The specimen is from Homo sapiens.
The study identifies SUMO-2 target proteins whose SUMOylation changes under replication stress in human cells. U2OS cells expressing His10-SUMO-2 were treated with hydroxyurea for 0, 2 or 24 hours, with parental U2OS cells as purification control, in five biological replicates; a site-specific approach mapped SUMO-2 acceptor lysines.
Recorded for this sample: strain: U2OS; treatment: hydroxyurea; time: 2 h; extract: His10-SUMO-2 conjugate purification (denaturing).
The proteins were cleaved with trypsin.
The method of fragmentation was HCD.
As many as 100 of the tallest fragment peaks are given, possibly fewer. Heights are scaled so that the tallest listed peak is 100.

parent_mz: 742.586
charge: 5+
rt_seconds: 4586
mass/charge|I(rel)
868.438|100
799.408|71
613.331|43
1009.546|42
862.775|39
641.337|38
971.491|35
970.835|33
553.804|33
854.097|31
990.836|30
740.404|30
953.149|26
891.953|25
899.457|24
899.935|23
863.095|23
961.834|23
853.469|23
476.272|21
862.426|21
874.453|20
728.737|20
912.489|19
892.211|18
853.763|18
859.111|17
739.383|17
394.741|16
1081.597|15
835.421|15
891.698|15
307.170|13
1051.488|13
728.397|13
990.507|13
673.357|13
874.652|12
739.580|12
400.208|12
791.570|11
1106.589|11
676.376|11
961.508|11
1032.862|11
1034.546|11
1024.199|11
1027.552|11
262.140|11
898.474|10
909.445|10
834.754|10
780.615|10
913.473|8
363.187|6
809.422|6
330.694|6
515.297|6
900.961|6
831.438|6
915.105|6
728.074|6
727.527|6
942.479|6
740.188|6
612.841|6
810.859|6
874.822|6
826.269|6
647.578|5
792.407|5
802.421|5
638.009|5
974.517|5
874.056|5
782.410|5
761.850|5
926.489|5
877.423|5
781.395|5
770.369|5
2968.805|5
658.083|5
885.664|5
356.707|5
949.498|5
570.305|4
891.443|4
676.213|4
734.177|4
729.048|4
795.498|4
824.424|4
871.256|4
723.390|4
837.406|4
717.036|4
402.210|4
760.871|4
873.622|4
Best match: ARDINAVLIDMERQGDVYRQGTTPPIWHLTDK
Est. probability: 99%
Formula: C162H258N48O50S
Calculated mass: 3707.8842 Da
Share of listed intensity explained: 45%
Bonds covered: 16 of 31
Measured neutral mass: 3707.894 Da
Peak assignments: y2 = 262.140; y3 = 363.187; y4 = 476.272; y5 = 613.331; y5++ = 307.170; y6 = 799.408; y6++ = 400.208; y7 = 912.489; y8 = 1009.546; y9 = 1106.589; y9++ = 553.804; y16+++ = 638.009; y23+++ = 915.105; y25+++ = 990.507; b5 = 570.305; b6 = 641.337; b7 = 740.404; b10 = 1081.597; b16++ = 899.457; b19+++ = 739.383; b22+++ = 834.754; b23+++ = 868.438; b26+++ = 970.835; b27+++ = 1032.862; y6-H2O = 781.395; y15-NH3++ = 898.474; b7-NH3 = 723.390; y25+++ iso1 = 990.836